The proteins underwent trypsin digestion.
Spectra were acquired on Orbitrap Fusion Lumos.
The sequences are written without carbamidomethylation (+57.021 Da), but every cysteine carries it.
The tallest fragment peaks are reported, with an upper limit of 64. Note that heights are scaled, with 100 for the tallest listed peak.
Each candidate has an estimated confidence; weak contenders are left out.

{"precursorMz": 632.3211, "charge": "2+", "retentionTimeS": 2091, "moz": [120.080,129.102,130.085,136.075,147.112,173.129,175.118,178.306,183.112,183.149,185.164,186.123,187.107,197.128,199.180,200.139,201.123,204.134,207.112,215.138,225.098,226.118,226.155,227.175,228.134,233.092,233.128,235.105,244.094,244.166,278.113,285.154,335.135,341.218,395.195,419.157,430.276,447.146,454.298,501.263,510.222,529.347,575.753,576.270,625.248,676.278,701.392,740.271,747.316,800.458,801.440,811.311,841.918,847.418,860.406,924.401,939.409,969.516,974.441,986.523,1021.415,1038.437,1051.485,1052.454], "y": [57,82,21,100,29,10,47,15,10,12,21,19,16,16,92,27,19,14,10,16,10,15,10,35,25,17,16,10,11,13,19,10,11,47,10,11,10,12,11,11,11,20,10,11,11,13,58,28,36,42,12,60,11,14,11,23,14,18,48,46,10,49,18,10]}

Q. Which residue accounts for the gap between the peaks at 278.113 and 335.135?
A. Gap 57.022: glycine (G), residue mass 57.021.

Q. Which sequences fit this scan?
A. YNGEVGDVVVGR - 0.99

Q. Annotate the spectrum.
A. 136.08 -> Y immonium | 701.39 -> y7+ | 175.12 -> y1+ | 986.52 -> y10+ | 800.46 -> y8+ | 529.35 -> y5+ | 278.11 -> b2+ | 447.15 -> b4-NH3+ | 335.14 -> b3+ | 430.28 -> y4+
Probable co-eluting peptide: LINLADDDM[+15.9949]TK [z=2] - 147.11 -> y1+ | 227.18 -> b2+ | 341.22 -> b3+ | 395.20 -> y3+ | 454.30 -> b4+ | 510.22 -> y4+ | 625.25 -> y5+ | 740.27 -> y6+ | 811.31 -> y7+ | 924.40 -> y8+ | 1038.44 -> y9+